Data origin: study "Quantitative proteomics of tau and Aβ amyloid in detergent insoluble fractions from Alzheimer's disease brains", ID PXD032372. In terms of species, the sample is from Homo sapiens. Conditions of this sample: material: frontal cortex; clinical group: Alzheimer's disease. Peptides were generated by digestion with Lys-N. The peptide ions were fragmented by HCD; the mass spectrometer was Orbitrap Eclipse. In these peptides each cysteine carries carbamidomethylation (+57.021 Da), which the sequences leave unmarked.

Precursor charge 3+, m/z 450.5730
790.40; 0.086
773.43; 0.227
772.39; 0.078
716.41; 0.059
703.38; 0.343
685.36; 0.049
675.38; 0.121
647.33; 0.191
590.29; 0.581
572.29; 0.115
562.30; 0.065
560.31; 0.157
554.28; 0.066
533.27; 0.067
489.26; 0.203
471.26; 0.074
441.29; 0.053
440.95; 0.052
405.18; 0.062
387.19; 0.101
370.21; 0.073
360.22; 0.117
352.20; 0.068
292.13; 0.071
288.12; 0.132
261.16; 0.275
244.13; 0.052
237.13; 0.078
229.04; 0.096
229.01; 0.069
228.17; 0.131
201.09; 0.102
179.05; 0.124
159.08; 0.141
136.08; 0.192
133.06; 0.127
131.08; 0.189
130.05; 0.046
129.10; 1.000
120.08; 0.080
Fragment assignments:
m/z 131.08: y2 2+
m/z 133.06: y1
m/z 136.08: Imm-Y
m/z 159.08: internal SA
m/z 201.09: internal AE
m/z 228.17: internal VK
m/z 244.13: y2-NH3
m/z 261.16: y2
m/z 288.12: internal SAE
m/z 352.20: b7 2+
m/z 360.22: y3
m/z 370.21: b4
m/z 387.19: b8-NH3 2+
m/z 405.18: internal GPSY
m/z 471.26: y4-H2O
m/z 489.26: y4
m/z 533.27: b5
m/z 560.31: y5
m/z 562.30: a6
m/z 572.29: b6-H2O
m/z 590.29: b6
m/z 647.33: y6
m/z 675.38: a7
m/z 685.36: b7-H2O
m/z 703.38: b7
m/z 772.39: b8-H2O
m/z 790.40: b8
Peptide candidates:
#1 KGPSYGLSAEVKN (firm)
Molecular formula: C59H96N16O20 | Precursor error: -1.1 ppm | Backbone bonds with an ion: 9 of 12 | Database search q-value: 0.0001 | Precursor neutral mass: 1348.697 Da | Order not shown by the fragments: K1-S4